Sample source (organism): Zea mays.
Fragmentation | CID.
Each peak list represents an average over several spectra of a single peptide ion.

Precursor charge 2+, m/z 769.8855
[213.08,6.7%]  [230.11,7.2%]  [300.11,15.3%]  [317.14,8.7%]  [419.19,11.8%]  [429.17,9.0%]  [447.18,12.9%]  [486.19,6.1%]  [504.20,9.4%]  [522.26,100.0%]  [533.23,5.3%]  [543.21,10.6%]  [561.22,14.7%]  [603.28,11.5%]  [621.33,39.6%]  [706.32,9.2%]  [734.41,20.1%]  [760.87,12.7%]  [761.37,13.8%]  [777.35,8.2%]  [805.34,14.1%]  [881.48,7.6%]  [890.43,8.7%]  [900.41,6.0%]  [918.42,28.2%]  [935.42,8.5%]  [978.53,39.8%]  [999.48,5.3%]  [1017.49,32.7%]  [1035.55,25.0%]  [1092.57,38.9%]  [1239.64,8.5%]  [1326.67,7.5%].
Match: PDSFGGPFLVPSYR
ID confidence: 0.99
Chemical formula: C73H103N17O20 | Calculated monoisotopic mass: 1537.7565 Da | Explained intensity: 92% | Bonds covered: 9 of 13
Fragment annotation: 522.26 = y4; 978.53 = y8; 621.33 = y5; 1092.57 = y10; 1017.49 = b10; 918.42 = b9; 1035.55 = y9; 734.41 = y6; 300.11 = b3; 561.22 = b6; 805.34 = b8; 761.37 = p-H2O++ M+1; 447.18 = b4; 760.87 = p-H2O++; 419.19 = a4; 543.21 = b6-H2O; 504.20 = b5; 429.17 = b4-H2O; 890.43 = a9; 1239.64 = y11; 777.35 = a8; 881.48 = y7; 1326.67 = y12; 213.08 = b2; 486.19 = b5-H2O; 900.41 = b9-H2O; 533.23 = a6; 999.48 = b10-H2O